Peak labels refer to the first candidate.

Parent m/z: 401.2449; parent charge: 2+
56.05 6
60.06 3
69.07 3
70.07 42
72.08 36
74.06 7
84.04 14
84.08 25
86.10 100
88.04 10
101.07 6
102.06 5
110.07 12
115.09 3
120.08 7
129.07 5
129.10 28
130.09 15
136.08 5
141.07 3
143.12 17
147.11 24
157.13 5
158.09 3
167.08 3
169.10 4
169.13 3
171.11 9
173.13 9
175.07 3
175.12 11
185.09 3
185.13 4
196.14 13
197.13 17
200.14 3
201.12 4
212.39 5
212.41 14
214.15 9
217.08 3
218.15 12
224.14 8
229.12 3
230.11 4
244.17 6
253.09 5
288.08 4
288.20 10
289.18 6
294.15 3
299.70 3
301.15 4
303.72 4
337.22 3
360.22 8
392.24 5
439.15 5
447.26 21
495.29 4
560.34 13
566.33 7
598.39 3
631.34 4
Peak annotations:
  147.11 y1
  218.15 y2
  289.18 y3
  360.22 y4
  447.26 y5
  560.34 y6
  129.10 y1-H2O
  130.09 y1-NH3
  200.14 y2-H2O
  201.12 y2-NH3
  224.14 b2-H2O
  495.29 b5-H2O
  566.33 b6-H2O
  101.07 a1
  214.15 a2
  392.24 precursor-H2O(2+)
  230.11 int. SAA
  301.15 int. SAAA
  84.04 imm. Q-NH3
  84.08 imm. K-NH3
  86.10 imm. L/I
Peptide: QLLSAAAK
Estimated probability: 0.99
Other possibilities: none
Modified residues: none
Formula: C35H64N10O11
Matched intensity: 50%

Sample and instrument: The origin of the sample is Fructobacillus tropaeoli. Conditions of this sample: strain: CRL 2034; material: cell-free extract; medium: MRSf; time: 24 h growth; extract: size-exclusion chromatography selenium peak fraction, trypsin digest. The peptides result from digestion with trypsin. These are HCD spectra acquired on Q Exactive HF.